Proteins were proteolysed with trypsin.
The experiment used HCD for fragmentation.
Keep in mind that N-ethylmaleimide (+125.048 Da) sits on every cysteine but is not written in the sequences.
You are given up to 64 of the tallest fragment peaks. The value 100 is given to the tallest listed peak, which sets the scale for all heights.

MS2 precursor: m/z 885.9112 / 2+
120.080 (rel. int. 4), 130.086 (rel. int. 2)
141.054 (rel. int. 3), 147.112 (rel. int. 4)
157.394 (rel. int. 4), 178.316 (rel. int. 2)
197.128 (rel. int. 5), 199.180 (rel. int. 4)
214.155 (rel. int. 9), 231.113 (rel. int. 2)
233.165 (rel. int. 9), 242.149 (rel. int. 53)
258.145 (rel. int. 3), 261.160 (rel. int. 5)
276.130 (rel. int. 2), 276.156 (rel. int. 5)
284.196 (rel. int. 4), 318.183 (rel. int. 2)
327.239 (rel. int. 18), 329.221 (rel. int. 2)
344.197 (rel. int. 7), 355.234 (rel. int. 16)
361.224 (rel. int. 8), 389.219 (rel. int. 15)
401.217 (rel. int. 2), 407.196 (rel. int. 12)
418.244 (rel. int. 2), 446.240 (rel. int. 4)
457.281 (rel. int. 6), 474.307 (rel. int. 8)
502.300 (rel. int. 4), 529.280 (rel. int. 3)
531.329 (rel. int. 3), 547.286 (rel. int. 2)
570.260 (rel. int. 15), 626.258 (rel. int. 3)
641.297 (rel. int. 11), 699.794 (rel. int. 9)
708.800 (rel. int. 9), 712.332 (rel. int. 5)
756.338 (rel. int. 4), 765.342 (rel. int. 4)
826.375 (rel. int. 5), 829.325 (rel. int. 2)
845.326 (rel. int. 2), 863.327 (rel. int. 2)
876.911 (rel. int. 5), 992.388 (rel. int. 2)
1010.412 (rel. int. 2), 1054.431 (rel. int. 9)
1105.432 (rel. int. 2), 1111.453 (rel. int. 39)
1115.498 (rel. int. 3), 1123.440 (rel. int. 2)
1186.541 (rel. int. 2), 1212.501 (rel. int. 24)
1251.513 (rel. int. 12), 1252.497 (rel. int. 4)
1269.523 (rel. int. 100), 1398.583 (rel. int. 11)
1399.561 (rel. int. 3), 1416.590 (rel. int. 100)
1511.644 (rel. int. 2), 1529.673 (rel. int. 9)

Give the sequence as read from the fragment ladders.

Charge 2+ and m/z 885.9112 put the neutral mass of the precursor at 1769.808 Da.

y series, read from the C-terminus, starting from water plus a proton (19.018):
y1 147.112: +128.094 = K
y2 276.156: +129.044 = E
y3 407.196: +131.040 = M
y4 570.260: +163.064 = Y
y5 641.297: +71.037 = A
y6 712.332: +71.035 = A
y7 826.375: +114.043 = N
y8 1054.431: +228.056 = C(+125.05)
y9 1111.453: +57.022 = G
y10 1212.501: +101.048 = T
y11 1269.523: +57.022 = G
y12 1416.590: +147.067 = F
y13 1529.673: +113.083 = L/I
Last y ion to whole peptide (MH+): 241.14 = maybe L/I + Q; order not shown

b ladder as read from the N-terminus, with a proton (1.007) as the base:
b 242.149: +241.142 = maybe L/I + Q; order not shown
b 355.234: +113.085 = L/I
b 502.300: +147.066 = F

Sequence with mass gaps: [241.142 Da]LFGTGCNAAYMEK. I and L are not distinguished.

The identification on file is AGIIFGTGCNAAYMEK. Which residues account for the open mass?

- AGI: calculated 241.143, observed 241.142
Calculated mass 1769.812 Da; observed 1769.808 Da.

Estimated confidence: very strong, 99%
Peak identities: y12 at 1416.590, y11 at 1269.523, b3 at 242.149, y9 at 1111.453, y10 at 1212.501, a4 at 327.239, b4 at 355.234, y4 at 570.260, y11-H2O at 1251.513, y3 at 407.196, y12-H2O at 1398.583, y5 at 641.297, y13 at 1529.673, a3 at 214.155, y12-H2O++ at 699.794, y12++ at 708.800, int(IF-CO) at 233.165, y8 at 1054.431, a5 at 474.307, int(IF) at 261.160, y6 at 712.332, y7 at 826.375, y2 at 276.156, p-H2O++ at 876.911, b5 at 502.300, y11-NH3 at 1252.497, y13++ at 765.342, y13-H2O++ at 756.338, int(GII) at 284.196, imm F at 120.080, y1 at 147.112, y2-H2O at 258.145, y11-H2O++ at 626.258, y12-NH3 at 1399.561, int(IFG) at 318.183, y1-NH3 at 130.086